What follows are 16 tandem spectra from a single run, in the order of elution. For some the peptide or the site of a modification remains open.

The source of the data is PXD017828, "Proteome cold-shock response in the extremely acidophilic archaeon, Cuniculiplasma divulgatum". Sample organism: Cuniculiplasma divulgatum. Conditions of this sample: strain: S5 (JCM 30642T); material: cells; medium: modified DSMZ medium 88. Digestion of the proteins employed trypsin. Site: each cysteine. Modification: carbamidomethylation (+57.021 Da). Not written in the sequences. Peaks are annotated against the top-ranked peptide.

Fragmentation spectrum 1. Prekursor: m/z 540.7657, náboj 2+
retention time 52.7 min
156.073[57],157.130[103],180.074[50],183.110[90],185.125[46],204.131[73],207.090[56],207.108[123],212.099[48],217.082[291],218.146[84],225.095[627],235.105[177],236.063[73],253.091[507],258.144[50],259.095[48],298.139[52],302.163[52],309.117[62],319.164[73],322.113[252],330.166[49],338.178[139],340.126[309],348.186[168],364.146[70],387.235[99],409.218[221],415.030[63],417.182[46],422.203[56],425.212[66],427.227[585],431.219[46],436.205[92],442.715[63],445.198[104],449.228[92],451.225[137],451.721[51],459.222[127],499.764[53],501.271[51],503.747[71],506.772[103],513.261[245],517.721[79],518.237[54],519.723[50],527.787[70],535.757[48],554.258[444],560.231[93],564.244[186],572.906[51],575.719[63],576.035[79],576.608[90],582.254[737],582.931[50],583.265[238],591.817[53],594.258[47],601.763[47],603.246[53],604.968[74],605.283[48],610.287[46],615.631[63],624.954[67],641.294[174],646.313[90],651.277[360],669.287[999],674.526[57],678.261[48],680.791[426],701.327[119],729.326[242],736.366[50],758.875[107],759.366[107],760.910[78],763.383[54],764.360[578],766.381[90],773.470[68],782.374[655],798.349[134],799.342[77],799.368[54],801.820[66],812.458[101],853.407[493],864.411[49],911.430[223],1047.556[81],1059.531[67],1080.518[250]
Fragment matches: 204.131 (y2), 319.164 (y3), 853.407 (y7), 1080.518 (parent)
Best match: NLEEYLDGK
Confidence: 85%
Close rivals: another sequence or form - 15%

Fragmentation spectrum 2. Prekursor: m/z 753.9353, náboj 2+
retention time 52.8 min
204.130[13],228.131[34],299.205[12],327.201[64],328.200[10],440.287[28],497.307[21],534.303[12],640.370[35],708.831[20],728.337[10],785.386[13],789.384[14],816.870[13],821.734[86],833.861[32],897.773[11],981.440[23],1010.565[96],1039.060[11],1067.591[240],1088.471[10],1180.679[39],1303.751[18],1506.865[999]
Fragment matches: 228.131 (b3), 327.201 (b4), 440.287 (b5), 497.307 (b6), 534.303 (y12^2), 640.370 (y14^2), 1010.565 (y11), 1067.591 (y12), 1180.679 (y13), 1303.751 (b15), 1506.865 (parent)
Best match: GAVVIGPNGPGITAVGK
Confidence: 90%

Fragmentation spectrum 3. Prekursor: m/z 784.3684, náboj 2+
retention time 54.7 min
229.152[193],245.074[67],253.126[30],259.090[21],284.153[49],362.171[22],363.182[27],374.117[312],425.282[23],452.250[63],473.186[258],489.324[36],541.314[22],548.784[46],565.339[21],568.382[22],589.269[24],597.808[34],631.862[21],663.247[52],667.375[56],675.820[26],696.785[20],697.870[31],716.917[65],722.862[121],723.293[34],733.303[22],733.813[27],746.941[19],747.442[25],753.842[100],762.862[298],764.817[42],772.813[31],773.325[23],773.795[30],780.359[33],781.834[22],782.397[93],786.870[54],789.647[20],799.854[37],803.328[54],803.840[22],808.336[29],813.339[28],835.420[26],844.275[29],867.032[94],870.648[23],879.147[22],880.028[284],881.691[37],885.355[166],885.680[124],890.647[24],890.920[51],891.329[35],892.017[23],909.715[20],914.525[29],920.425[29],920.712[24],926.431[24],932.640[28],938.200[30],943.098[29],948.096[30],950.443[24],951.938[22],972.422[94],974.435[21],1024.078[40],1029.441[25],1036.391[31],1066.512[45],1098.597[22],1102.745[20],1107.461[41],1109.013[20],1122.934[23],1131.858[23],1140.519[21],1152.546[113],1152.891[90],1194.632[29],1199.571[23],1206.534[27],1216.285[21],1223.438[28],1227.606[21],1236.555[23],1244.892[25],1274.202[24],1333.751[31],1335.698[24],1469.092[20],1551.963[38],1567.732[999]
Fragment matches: 245.074 (b2), 374.117 (b3), 473.186 (b4), 597.808 (y10^2), 733.303 (b6), 835.420 (y7), 1194.632 (y10)
Best match: DEEVPYSPELAYR
Confidence: 90%

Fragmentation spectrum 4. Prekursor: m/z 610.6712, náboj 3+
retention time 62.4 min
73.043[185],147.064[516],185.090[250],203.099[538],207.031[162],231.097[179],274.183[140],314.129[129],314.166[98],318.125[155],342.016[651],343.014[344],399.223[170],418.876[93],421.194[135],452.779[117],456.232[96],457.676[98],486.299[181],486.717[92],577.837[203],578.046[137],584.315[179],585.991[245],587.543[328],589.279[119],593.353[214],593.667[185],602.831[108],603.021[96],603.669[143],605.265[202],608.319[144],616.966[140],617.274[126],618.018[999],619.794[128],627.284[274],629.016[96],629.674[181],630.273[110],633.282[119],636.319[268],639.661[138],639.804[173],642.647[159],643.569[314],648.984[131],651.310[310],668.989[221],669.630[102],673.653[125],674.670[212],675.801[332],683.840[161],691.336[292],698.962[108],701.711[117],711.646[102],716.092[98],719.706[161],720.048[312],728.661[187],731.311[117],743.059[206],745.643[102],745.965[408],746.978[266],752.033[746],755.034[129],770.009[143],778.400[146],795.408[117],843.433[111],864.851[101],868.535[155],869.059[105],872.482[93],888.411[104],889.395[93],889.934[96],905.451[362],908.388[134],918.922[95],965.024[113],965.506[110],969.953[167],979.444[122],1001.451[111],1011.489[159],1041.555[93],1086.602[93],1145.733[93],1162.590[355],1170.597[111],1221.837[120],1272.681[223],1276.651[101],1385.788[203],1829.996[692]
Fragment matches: 203.099 (a2), 231.097 (b2), 314.129 (b3-H2O), 486.299 (y4), 872.482 (y8), 1086.602 (y10), 1272.681 (y11), 1385.788 (y12), 1829.996 (parent)
Best match: ETTIIWLTEGSLPNKK
Confidence: 90%

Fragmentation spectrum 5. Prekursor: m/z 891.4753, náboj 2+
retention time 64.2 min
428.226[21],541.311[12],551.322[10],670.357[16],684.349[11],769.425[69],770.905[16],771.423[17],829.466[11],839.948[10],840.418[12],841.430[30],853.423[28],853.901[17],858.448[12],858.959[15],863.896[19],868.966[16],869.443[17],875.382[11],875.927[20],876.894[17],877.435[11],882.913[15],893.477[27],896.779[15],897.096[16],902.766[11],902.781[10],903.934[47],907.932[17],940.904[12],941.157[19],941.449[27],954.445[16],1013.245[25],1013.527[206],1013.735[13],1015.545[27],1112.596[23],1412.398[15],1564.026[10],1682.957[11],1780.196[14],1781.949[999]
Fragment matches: 428.226 (b3), 541.311 (b4), 670.357 (b5), 769.425 (b6), 770.905 (y15^2), 1013.527 (y11), 1112.596 (y12), 1781.949 (parent)
Best match: LQWLEVPAVGSSEPAAK
Confidence: 90%

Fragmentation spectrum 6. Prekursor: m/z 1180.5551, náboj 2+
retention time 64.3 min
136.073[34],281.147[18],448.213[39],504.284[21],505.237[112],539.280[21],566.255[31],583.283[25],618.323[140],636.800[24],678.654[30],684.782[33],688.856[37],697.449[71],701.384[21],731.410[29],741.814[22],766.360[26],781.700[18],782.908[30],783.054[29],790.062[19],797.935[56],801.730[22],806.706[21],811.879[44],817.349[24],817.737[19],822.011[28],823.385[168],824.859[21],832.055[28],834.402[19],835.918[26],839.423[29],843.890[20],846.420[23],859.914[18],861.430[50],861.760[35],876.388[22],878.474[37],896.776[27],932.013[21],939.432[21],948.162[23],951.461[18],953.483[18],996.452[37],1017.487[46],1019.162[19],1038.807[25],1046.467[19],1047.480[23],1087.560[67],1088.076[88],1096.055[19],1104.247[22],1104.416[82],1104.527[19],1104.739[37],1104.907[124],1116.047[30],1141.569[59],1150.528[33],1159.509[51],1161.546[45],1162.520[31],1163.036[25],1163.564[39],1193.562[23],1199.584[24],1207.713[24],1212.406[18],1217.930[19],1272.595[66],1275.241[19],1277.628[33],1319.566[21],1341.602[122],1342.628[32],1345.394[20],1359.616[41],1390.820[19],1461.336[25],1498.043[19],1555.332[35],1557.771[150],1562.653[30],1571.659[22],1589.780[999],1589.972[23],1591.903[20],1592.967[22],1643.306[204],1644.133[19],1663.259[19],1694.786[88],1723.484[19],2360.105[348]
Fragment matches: 448.213 (y4), 504.284 (b4), 505.237 (y5), 618.323 (y6), 731.410 (y7), 861.430 (y8-NH3), 878.474 (y8), 1319.566 (b13), 2360.105 (parent)
Best match: LQYVGEDPTDSGGYFIIGGSER
Confidence: 90%

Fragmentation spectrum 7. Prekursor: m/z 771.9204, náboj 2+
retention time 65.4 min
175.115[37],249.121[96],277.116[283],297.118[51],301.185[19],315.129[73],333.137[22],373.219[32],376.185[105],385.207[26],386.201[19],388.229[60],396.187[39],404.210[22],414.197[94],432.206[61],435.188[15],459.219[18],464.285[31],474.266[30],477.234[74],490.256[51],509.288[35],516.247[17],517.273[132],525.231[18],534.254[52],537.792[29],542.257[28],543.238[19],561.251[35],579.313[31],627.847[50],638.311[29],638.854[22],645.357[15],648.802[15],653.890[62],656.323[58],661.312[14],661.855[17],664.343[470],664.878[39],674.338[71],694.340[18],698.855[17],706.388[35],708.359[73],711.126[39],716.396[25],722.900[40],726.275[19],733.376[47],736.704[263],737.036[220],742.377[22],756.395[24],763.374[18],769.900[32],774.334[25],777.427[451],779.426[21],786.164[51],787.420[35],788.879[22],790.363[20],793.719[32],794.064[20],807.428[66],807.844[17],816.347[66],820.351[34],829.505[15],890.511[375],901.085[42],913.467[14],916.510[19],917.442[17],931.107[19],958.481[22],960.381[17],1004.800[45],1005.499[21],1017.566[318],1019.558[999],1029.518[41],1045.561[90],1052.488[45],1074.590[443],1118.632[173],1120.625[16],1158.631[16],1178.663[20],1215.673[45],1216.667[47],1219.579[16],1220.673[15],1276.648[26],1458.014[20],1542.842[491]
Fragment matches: 373.219 (y3), 385.207 (b4), 474.266 (y4), 664.878 (y12^2), 716.396 (y6), 916.510 (y8), 1045.561 (y9), 1158.631 (y10), 1215.673 (y11), 1216.667 (y11 M+1), 1542.842 (parent)
Best match: DVIGIESLELTPTR
Confidence: 90%

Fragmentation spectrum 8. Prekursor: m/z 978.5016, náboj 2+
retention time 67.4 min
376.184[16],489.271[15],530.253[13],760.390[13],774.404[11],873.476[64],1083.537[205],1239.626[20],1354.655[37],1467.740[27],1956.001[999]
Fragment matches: 376.184 (b3), 489.271 (b4), 774.404 (b7), 873.476 (b8), 1083.537 (y9), 1239.626 (y11), 1354.655 (y12), 1467.740 (y13), 1956.001 (parent)
Best match: EFVIIDGVPVEDLPEER
Confidence: 90%

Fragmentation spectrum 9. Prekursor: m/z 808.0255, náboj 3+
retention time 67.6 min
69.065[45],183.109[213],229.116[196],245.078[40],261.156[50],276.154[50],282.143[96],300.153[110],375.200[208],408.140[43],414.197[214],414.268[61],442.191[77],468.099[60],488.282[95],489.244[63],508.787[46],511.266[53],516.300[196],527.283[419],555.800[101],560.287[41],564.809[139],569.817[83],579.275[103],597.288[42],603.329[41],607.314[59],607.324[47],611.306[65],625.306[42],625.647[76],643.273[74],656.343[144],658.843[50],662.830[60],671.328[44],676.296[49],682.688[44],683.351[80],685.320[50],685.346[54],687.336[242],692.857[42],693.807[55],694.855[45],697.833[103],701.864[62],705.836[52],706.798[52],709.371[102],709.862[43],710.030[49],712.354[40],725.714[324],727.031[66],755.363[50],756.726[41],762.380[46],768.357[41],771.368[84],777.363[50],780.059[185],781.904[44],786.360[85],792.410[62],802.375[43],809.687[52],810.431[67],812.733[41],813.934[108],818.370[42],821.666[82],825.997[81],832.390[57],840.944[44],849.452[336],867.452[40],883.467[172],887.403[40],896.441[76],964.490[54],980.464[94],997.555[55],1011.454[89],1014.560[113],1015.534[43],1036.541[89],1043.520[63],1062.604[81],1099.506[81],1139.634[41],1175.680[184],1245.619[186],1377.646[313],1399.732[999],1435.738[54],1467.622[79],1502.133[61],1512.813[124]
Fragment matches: 245.078 (b2), 261.156 (y2), 408.140 (b3), 768.357 (y6), 887.403 (y15^2), 896.441 (y7), 1011.454 (y8)
Best match: EDYLQQSAFDDVDQFCSLNK
Confidence: 90%

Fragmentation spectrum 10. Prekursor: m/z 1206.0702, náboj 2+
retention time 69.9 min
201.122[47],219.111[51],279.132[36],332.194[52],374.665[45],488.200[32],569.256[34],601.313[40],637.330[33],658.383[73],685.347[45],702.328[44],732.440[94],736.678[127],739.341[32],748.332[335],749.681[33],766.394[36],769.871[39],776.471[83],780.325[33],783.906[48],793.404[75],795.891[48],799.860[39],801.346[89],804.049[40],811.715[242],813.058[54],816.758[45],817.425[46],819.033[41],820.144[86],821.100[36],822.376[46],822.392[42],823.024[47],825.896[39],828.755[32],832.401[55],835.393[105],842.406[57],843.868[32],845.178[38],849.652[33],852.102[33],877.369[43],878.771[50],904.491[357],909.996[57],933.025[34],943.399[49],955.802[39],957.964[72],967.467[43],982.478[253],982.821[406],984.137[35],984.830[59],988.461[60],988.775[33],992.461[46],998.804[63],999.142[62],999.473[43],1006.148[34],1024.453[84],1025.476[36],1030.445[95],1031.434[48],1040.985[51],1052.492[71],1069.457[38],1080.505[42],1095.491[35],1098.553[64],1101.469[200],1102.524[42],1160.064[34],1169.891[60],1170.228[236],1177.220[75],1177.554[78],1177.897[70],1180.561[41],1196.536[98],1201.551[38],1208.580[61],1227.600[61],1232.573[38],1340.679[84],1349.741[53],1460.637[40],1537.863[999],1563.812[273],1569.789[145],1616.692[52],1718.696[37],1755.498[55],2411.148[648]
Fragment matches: 219.111 (b2), 332.194 (b3), 748.332 (y6), 877.369 (y7), 1024.453 (y8), 1095.491 (y9), 1098.553 (b11-H2O), 1196.536 (y10), 2411.148 (parent)
Best match: FAIPLAQAGCSVTAFEPSEEMR
Confidence: 90%

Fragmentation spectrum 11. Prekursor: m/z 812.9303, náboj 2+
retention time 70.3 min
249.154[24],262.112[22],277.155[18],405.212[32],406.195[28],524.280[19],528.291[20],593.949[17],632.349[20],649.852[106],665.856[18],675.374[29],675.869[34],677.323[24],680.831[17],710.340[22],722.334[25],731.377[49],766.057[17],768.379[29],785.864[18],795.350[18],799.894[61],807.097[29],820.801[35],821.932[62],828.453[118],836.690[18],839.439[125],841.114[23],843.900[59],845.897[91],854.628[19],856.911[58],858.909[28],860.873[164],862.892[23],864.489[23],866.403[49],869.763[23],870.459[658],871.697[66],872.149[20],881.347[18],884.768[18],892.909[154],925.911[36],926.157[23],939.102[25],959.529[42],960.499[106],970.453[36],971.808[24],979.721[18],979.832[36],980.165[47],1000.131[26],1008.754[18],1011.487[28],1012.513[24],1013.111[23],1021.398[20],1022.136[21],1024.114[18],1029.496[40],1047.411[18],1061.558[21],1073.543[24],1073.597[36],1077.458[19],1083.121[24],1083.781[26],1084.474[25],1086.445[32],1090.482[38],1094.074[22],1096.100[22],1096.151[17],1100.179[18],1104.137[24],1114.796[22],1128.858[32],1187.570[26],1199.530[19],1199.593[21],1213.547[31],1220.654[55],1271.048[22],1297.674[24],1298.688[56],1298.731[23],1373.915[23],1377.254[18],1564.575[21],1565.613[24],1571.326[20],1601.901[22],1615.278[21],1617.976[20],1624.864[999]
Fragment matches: 277.155 (b2), 405.212 (b3), 406.195 (y4), 528.291 (y10-H2O^2), 665.856 (y12-H2O^2), 960.499 (y9), 1073.597 (y10), 1220.654 (y11), 1624.864 (parent)
Best match: YLQFIAQEIISDGK
Confidence: 90%

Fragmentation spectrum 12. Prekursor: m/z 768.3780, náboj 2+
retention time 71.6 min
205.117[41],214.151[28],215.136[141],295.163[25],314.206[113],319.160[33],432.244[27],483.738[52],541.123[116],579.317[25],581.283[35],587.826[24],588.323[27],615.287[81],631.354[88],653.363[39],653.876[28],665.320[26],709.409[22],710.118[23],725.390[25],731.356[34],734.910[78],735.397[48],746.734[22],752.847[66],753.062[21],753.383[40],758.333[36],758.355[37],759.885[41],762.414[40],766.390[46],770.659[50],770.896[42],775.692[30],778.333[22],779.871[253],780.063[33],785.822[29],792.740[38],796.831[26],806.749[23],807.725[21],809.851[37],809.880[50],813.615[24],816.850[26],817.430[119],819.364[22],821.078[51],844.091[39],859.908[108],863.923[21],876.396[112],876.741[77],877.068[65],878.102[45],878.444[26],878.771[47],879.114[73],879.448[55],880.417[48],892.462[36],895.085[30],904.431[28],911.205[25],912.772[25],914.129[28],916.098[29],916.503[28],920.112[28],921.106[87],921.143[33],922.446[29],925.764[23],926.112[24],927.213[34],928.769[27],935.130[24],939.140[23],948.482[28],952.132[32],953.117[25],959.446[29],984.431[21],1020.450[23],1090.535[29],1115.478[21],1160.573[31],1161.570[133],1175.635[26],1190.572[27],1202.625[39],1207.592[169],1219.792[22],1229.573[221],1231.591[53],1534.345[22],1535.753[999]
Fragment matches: 631.354 (y6), 817.430 (y7), 916.503 (y8), 1160.573 (y10), 1229.573 (b11-H2O), 1535.753 (parent)
Best match: FDIDEVWGTALNR
Confidence: 90%

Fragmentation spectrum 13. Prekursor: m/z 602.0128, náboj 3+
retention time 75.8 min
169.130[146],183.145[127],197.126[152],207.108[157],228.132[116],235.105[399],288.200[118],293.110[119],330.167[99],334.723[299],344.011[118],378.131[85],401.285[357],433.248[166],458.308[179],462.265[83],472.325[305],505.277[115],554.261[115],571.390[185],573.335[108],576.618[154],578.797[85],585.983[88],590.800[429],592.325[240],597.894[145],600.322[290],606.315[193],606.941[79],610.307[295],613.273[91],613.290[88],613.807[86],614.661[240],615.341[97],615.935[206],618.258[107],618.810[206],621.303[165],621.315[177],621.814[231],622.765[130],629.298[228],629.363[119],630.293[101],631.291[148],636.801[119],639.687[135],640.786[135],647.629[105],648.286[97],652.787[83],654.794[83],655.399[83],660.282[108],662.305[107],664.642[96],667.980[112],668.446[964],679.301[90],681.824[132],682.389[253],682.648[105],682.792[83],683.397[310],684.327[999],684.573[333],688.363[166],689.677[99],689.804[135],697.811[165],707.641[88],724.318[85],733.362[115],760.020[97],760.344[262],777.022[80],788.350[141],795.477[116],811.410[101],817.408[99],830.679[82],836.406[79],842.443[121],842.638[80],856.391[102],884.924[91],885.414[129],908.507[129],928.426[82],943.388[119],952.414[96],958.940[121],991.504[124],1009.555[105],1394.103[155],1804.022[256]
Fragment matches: 462.265 (y4), 505.277 (y9^2), 615.341 (b11^2), 682.389 (b6), 795.477 (b7), 908.507 (y8), 1009.555 (y9), 1804.022 (parent)
Best match: SLRPDIITGYILDLSK
Confidence: 90%

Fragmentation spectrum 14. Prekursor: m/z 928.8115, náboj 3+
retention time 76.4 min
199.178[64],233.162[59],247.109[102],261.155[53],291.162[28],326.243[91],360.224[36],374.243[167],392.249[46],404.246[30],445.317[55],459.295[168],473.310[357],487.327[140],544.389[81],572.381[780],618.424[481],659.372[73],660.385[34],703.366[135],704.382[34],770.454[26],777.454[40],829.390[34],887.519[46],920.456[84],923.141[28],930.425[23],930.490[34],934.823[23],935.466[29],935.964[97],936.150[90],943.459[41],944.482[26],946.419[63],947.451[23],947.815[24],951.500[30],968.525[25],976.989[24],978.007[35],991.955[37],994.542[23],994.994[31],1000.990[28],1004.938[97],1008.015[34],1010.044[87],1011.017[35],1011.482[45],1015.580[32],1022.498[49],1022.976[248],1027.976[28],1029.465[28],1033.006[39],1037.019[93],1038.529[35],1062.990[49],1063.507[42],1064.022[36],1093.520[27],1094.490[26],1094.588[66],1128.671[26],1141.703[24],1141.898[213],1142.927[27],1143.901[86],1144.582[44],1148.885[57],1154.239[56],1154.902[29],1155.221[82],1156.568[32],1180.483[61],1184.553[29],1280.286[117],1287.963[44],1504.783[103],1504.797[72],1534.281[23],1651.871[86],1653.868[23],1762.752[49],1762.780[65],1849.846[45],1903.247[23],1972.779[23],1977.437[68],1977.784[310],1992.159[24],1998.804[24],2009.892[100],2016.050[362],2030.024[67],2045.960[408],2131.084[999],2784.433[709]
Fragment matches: 660.385 (y6), 887.519 (y9), 923.141 (parent-NH3^3), 1015.580 (y10), 1128.671 (y11), 2784.433 (parent)
Best match: KAEGGVDPMECVAIGAAIQGAVLTGEIK
Confidence: 60%
Close rivals: another sequence or form - 40%

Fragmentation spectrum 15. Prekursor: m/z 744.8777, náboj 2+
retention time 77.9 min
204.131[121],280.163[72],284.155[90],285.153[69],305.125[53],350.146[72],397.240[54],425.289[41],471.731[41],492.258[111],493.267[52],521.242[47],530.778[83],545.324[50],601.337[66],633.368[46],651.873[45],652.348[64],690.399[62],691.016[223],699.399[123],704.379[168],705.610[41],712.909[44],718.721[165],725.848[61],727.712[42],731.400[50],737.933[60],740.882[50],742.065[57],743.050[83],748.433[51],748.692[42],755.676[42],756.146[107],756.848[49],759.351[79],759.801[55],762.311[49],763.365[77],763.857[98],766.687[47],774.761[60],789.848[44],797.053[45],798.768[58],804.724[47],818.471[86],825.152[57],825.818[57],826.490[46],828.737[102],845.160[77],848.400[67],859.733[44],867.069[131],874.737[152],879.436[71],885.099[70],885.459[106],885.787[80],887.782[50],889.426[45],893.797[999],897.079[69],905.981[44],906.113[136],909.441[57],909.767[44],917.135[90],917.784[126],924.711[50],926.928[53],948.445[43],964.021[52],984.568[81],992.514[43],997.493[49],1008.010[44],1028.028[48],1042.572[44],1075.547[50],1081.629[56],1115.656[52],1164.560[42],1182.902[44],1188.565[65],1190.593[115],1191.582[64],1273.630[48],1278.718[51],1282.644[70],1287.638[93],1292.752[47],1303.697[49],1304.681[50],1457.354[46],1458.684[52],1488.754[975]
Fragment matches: 204.131 (y2), 545.324 (y5), 652.348 (y11^2), 731.400 (y6), 826.490 (y7-H2O), 1075.547 (y9), 1190.593 (y10)
Best match: NAIDCALWDIIGK
Confidence: 90%

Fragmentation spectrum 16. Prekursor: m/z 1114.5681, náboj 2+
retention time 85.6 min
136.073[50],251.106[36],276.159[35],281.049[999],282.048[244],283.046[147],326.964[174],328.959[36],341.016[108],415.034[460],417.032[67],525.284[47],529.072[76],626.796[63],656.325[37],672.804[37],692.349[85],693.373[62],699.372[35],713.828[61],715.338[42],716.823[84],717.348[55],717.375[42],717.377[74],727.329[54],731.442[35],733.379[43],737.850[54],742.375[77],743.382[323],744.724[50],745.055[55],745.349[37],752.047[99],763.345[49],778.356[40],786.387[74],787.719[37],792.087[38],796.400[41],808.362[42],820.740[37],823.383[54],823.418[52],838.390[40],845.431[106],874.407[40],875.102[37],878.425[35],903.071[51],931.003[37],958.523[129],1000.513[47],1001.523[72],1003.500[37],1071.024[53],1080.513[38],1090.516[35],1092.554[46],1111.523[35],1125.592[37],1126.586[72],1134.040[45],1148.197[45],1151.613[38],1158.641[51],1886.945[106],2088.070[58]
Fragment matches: 136.073 (imm. Y), 251.106 (b2), 276.159 (y2), 699.372 (y6-H2O), 717.377 (y6), 845.431 (y7), 958.523 (y8), 1158.641 (y10)
Best match: YSIDETTLFSILQNDLVEK
Confidence: 90%